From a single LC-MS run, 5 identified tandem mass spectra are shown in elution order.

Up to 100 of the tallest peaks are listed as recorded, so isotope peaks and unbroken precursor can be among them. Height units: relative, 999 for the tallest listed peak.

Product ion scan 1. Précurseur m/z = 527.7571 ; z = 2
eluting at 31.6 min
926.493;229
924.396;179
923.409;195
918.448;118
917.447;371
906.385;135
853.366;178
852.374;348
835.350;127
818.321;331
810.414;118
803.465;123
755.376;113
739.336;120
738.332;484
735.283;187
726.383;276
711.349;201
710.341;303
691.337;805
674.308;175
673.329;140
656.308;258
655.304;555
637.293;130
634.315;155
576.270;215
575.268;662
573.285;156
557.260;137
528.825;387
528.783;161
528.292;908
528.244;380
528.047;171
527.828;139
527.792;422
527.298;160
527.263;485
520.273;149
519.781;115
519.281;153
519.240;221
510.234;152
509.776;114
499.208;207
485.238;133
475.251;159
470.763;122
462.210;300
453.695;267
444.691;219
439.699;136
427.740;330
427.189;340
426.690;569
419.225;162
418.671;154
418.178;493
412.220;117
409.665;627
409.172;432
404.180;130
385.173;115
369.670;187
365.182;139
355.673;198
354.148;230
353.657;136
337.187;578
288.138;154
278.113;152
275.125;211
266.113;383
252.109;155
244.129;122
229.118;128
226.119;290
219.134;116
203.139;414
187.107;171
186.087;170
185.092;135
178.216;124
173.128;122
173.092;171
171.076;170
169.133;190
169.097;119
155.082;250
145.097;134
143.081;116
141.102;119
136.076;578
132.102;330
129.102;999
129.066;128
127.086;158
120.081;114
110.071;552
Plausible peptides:
#1 HHQTAYNAL (confidence 0.99)
Labelled peaks: imm. H at 110.071, y1 at 132.102, imm. Y at 136.076, y2 at 203.139, b2 at 275.125, b5²⁺ at 288.138, b6²⁺ at 369.670, b3-H2O at 385.173, b7-NH3²⁺ at 418.178, b7²⁺ at 426.690, b7²⁺ M+1 at 427.189, b8-NH3²⁺ at 453.695, b8²⁺ at 462.210, precursor-NH3²⁺ at 519.240, b5-H2O at 557.260, b5 at 575.268, b5 M+1 at 576.270, y6-H2O at 634.315, a6 at 710.341, a6 M+1 at 711.349, b6 at 738.332, b6 M+1 at 739.336, b7-NH3 at 835.350, b7 at 852.374, b8-NH3 at 906.385, y8 at 917.447, y8 M+1 at 918.448, b8 at 923.409

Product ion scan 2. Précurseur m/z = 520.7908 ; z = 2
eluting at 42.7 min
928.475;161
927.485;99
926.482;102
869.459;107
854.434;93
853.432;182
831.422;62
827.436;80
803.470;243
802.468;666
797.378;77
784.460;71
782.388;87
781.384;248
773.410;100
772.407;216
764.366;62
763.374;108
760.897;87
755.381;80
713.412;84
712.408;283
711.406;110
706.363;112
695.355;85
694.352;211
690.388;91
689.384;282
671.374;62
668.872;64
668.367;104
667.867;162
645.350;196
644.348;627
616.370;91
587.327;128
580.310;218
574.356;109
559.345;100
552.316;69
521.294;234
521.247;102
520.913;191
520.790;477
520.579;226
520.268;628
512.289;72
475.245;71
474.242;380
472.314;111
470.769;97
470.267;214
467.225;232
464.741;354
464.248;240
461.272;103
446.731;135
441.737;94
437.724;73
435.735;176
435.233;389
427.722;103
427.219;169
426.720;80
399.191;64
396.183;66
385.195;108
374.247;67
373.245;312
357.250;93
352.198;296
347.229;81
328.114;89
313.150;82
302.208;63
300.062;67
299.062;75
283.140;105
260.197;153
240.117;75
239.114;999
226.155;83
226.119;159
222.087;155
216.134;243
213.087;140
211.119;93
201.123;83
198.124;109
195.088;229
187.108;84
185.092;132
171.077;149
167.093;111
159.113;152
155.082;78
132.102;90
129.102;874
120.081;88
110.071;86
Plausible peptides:
#1 THIDINSKI (confidence 0.99)
Labelled peaks: imm. H at 110.071, y1 at 132.102, a2 at 211.119, b2 at 239.114, b2 M+1 at 240.117, y2 at 260.197, y3 at 347.229, b3 at 352.198, b8-NH3²⁺ at 446.731, y4 at 461.272, b4 at 467.225, y8²⁺ at 470.267, y8²⁺ M+1 at 470.769, precursor²⁺ at 520.790, precursor²⁺ M+1 at 521.294, a5 at 552.316, y5 at 574.356, b5 at 580.310, y6-H2O at 671.374, y6 at 689.384, y6 M+1 at 690.388, b6 at 694.352, b6 M+1 at 695.355, b7-H2O at 763.374, b7 at 781.384, b7 M+1 at 782.388, y7-H2O at 784.460, y7 at 802.468, y7 M+1 at 803.470

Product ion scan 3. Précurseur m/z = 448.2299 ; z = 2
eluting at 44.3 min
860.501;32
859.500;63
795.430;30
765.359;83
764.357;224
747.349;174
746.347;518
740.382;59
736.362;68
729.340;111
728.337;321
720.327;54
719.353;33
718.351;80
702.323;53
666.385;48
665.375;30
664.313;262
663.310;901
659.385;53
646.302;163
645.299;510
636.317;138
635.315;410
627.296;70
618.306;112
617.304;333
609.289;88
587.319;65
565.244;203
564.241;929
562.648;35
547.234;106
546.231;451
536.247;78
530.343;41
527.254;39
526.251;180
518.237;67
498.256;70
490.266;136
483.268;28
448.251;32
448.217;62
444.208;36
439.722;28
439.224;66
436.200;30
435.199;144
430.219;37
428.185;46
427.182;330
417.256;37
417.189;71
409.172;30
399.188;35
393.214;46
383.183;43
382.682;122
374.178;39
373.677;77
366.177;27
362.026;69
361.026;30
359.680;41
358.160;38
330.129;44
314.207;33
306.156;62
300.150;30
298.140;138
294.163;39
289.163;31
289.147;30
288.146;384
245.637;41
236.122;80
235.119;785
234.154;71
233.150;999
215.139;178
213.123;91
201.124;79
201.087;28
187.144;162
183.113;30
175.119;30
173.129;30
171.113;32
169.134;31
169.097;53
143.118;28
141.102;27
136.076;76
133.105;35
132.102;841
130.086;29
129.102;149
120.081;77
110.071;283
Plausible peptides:
#1 HPAEEVTL (confidence 0.99)
Labelled peaks: imm. H at 110.071, y1 at 132.102, y1 M+1 at 133.105, int(PA-CO) at 141.102, int(PA) at 169.097, int(VT-CO) at 173.129, int(VT-H2O) at 183.113, int(AE) at 201.087, int(VT) at 201.124, y2-H2O at 215.139, y2 at 233.150, y2 M+1 at 234.154, b2 at 235.119, b2 M+1 at 236.122, b3-H2O at 288.146, b3-H2O M+1 at 289.147, int(PAE) at 298.140, b3 at 306.156, y3-H2O at 314.207, int(AEE) at 330.129, int(EEV) at 358.160, b7-H2O²⁺ at 373.677, b7-H2O²⁺ M+1 at 374.178, b7²⁺ at 382.682, b7²⁺ M+1 at 383.183, b4-H2O at 417.189, int(PAEE) at 427.182, int(PAEE) M+1 at 428.185, b4 at 435.199, b4 M+1 at 436.200, precursor-H2O²⁺ at 439.224, precursor-H2O²⁺ M+1 at 439.722, int(PAEEV) at 526.251, int(PAEEV) M+1 at 527.254, a5 at 536.247, b5-H2O at 546.231, b5-H2O M+1 at 547.234, b5 at 564.241, b5 M+1 at 565.244, int(PAEEVT) at 627.296, a6 at 635.315, a6 M+1 at 636.317, b6-H2O at 645.299, b6-H2O M+1 at 646.302, b6 at 663.310, b6 M+1 at 664.313, a7 at 736.362, y7-H2O at 740.382, b7-H2O at 746.347, b7-H2O M+1 at 747.349, b7 at 764.357, b7 M+1 at 765.359

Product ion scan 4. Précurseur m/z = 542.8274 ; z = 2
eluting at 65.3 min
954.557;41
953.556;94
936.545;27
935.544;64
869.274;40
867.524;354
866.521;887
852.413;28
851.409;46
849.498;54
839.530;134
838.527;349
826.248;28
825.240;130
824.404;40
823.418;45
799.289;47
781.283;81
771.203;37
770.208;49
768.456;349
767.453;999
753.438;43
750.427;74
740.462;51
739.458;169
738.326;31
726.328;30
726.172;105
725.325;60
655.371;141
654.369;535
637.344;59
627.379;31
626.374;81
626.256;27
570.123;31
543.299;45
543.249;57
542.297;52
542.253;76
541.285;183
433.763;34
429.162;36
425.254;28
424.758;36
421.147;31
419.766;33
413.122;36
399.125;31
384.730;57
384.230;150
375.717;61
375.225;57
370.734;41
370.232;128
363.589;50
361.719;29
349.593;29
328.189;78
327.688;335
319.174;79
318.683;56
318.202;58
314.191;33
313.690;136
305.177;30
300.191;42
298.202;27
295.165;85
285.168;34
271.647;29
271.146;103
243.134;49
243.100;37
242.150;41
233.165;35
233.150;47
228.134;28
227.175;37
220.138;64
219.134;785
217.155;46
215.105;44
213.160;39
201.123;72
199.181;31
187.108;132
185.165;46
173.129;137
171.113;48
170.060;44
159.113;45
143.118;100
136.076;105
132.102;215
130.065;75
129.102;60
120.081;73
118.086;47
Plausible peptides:
#1 QRQQLLVSL (confidence 0.99)
Labelled peaks: y1 at 132.102, int(VS-CO) at 159.113, int(LV-CO) at 185.165, int(VS) at 187.108, int(LL-CO) at 199.181, y2-H2O at 201.123, int(LV) at 213.160, y2 at 219.134, y2 M+1 at 220.138, int(LL) at 227.175, int(QL) at 242.150, b4²⁺ at 271.146, b4²⁺ M+1 at 271.647, b2 at 285.168, y3-H2O at 300.191, y3 at 318.202, b5-H2O²⁺ at 318.683, b5-NH3²⁺ at 319.174, b5²⁺ at 327.688, b5²⁺ M+1 at 328.189, b6-H2O²⁺ at 375.225, b6-NH3²⁺ at 375.717, b6²⁺ at 384.230, b6²⁺ M+1 at 384.730, b7-H2O²⁺ at 424.758, b7-NH3²⁺ at 425.254, b7²⁺ at 433.763, a5 at 626.374, a5 M+1 at 627.379, b5-NH3 at 637.344, b5 at 654.369, b5 M+1 at 655.371, a6 at 739.458, a6 M+1 at 740.462, b6-NH3 at 750.427, b6 at 767.453, b6 M+1 at 768.456, a7 at 838.527, a7 M+1 at 839.530, b7-NH3 at 849.498, b7 at 866.521, b7 M+1 at 867.524, b8-H2O at 935.544, b8-H2O M+1 at 936.545, b8 at 953.556, b8 M+1 at 954.557

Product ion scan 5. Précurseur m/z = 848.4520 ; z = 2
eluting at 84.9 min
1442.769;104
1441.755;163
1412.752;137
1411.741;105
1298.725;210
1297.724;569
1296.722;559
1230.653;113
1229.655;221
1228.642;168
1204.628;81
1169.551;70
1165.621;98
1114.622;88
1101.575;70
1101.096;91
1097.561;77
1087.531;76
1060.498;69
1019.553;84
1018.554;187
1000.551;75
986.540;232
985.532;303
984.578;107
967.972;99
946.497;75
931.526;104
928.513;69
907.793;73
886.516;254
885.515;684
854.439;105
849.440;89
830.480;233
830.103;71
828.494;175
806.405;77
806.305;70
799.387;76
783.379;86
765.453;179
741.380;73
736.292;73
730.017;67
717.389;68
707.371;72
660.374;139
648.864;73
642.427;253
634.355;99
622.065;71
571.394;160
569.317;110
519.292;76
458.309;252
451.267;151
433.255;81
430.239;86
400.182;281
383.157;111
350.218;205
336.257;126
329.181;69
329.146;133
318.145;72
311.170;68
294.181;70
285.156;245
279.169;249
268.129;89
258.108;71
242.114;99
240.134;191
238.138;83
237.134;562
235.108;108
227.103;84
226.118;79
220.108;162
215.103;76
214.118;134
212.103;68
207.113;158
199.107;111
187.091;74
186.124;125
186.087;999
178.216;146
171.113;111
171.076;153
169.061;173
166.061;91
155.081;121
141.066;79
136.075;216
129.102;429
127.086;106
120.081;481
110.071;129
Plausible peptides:
#1 ANVDPTIGYKGITSFL (confidence 0.99)
Labelled peaks: imm. F at 120.081, imm. Y at 136.075, b2-NH3 at 169.061, b2 at 186.087, b2 M+1 at 187.091, b3-NH3 at 268.129, y2 at 279.169, b3 at 285.156, int(NVD) at 329.146, b4-NH3 at 383.157, b4 at 400.182, y12²⁺ at 648.864, int(PTIGYK) at 660.374, y7 at 765.453, y8 at 928.513, y9 at 985.532, y9 M+1 at 986.540, b12 at 1229.655, b12 M+1 at 1230.653, y12 at 1296.722, y12 M+1 at 1297.724, y12 M+2 at 1298.725, y13 at 1411.741, y13 M+1 at 1412.752

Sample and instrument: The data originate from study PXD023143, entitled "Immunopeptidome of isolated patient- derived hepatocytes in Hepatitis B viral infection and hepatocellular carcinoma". Taxonomy: Homo sapiens. Conditions of this sample: extract: HLA-I bound peptides (immunoprecipitation). No enzymatic digestion preceded the measurement of these peptides. The spectra come from Orbitrap Fusion Lumos, and fragmentation was by HCD.